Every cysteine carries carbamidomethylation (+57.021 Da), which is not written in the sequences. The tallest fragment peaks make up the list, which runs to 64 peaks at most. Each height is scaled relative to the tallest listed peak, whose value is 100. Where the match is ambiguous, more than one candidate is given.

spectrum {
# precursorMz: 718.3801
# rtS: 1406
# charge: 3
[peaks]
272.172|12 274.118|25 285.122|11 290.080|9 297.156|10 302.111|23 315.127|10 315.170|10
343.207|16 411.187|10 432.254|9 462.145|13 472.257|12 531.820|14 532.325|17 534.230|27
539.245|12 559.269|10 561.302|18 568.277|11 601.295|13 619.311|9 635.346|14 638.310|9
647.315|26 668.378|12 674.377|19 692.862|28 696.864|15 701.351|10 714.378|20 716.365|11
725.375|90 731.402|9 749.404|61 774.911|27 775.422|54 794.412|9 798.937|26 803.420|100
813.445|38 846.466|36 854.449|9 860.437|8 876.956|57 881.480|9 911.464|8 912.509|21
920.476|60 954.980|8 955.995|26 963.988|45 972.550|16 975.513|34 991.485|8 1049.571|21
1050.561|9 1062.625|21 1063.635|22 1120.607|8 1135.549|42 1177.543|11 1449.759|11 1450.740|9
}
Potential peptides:
1. ELADQVIDSSTLNVHDLKR	90%
Mods: none
Calculated mass: 2152.1124 Da
Error: +2.8 ppm
Bond coverage: 8 of 18
Source protein: Nucleotide-binding protein MXAN_6564 (MXAN_6564, Q1CY37)
Organism: Myxococcus xanthus
Explained peaks: y5 at 668.378 | y7 at 881.480 | y11(2+) at 635.346 | y12(2+) at 692.862 | y13(2+) at 749.404 | y14(2+) at 798.937 | y16(2+) at 920.476 | y17(2+) at 955.995 | y15-NH3(2+) at 854.449 | y16-H2O(2+) at 911.464 | b4-H2O at 411.187 | b5-H2O at 539.245 | b6-H2O at 638.310 | ADQ internal at 315.127

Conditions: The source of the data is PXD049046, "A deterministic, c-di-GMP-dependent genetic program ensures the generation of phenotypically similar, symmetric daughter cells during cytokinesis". Organism(s): Myxococcus xanthus. Sample conditions: material: cells; treatment: biotin 100 µM and cephalexin 35 µg/ml; time: 4 h; medium: 1% CTT liquid medium; extract: streptavidin enrichment of biotinylated proteins, on-bead tryptic digest. Digestion protease: trypsin. Tandem mass spectra were obtained on Orbitrap Exploris 480 by means of HCD fragmentation.